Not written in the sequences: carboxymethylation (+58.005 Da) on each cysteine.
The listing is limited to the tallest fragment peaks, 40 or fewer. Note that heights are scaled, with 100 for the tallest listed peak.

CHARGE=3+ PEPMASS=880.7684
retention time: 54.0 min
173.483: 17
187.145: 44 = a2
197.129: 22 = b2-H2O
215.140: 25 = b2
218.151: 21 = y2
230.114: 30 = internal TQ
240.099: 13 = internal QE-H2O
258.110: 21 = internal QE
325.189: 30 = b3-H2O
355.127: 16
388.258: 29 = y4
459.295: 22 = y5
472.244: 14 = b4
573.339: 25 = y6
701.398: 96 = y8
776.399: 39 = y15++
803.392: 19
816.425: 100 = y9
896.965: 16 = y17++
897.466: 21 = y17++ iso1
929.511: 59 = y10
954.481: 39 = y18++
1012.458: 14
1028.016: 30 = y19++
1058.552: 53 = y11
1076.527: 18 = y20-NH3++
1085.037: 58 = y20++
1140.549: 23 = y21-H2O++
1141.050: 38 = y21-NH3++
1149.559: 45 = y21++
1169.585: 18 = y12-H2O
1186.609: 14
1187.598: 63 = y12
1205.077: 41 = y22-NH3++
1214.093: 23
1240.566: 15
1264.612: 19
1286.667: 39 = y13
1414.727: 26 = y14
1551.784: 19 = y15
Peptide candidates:
  LTQENFDLQHQVQ[Deamidated]ELDGANAGLAK: probable
Mods: deamidation on Q13; Monoisotopic mass: 2639.2827 Da; Backbone bonds with an ion: 18 of 23

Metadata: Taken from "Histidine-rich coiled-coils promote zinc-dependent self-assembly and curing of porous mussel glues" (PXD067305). The sample was obtained from Mytilus edulis. Gel bands reduced with DTT, alkylated with iodoacetic acid, trypsin digested; nano-LC on Acclaim PepMap C18, 3 h 2-35% acetonitrile gradient; Orbitrap Fusion, MS1 120,000 resolution, HCD MS2 at top speed. The digestion used trypsin. Tandem mass spectra were obtained on Orbitrap Fusion.